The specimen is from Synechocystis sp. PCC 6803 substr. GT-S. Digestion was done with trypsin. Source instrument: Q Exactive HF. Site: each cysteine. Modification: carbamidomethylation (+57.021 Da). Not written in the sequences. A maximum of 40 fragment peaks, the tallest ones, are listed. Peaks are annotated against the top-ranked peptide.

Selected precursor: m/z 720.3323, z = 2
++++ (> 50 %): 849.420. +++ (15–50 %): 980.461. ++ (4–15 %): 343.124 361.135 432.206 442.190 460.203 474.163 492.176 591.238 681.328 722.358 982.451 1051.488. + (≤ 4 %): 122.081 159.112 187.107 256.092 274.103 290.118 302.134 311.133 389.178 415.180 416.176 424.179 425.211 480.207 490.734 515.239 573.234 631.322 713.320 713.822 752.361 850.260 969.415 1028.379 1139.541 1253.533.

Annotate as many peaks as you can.
849.42 → y(8)
980.46 → y(9)
460.20 → b(5)
361.14 → int(SDSA)
442.19 → b(5)-H2O
591.24 → b(6)
1051.49 → y(10)
432.21 → a(5)
681.33 → y(6)
752.36 → y(7)
425.21 → y(8)++
573.23 → b(6)-H2O
187.11 → b(2)
290.12 → int(SAM)
302.13 → b(3)
490.73 → y(9)++
159.11 → a(2)
256.09 → int(DSA-H2O)
1253.53 → y(12)
274.10 → int(DSA)

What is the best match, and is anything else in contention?
VSDSAMPAGNYATR
Confidence: 0.99

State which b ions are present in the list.
b2, b3, b5 and b6.

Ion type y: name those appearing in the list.
y6, y7, y8, y9, y10 and y12.